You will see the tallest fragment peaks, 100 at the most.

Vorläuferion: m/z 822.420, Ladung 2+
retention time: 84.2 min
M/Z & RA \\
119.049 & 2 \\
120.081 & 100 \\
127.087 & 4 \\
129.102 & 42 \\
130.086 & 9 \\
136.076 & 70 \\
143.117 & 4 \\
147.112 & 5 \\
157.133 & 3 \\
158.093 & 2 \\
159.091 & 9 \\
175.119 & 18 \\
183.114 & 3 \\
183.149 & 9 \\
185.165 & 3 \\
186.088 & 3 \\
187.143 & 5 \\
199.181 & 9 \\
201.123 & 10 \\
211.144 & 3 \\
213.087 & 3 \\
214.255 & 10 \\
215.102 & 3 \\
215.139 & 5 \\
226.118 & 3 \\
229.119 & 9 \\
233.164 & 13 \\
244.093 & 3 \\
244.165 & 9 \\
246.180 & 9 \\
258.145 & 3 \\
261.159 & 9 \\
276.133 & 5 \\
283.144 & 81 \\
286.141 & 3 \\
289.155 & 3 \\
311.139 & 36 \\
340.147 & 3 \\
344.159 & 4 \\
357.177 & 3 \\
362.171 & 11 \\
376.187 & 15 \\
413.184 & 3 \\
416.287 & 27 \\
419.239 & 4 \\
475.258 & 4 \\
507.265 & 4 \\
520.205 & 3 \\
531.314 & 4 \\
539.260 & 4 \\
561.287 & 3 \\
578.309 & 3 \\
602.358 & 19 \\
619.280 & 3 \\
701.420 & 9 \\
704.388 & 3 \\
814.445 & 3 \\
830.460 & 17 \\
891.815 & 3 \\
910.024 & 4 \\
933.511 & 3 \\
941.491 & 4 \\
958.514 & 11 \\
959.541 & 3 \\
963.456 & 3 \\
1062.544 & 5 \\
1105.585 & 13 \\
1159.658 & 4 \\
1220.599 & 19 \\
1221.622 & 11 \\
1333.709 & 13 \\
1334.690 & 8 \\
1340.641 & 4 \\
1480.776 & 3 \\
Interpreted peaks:
- 120.081: imm(F)
- 129.102: y1-H2O
- 130.086: y1-NH3
- 136.076: imm(Y)
- 147.112: y1
- 201.123: internal LD-CO
- 229.119: internal LD
- 233.164: internal FL-CO
- 244.093: internal ADG
- 246.180: y2
- 261.159: internal FL
- 276.133: internal FQ
- 283.144: a2
- 286.141: internal VAD
- 311.139: b2
- 357.177: internal QEV
- 376.187: internal FLD
- 416.287: y4
- 520.205: internal DFQE
- 531.314: y5
- 539.260: b4
- 602.358: y6
- 701.420: y7
- 830.460: y8
- 941.491: y9-NH3
- 958.514: y9
- 1105.585: y10
- 1220.599: y11
- 1333.709: y12
- 1480.776: y13
Peptide: YFLDFQEVADGLVK, 99%
Explained intensity: 73%
Bonds covered: 12 of 13
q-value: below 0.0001
Neutral mass: 1642.825 Da
Order not shown by the fragments: G11-L12

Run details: In terms of species, the sample is from Dreissena polymorpha. The proteins were cleaved with trypsin. Acquisition instrument: Q Exactive.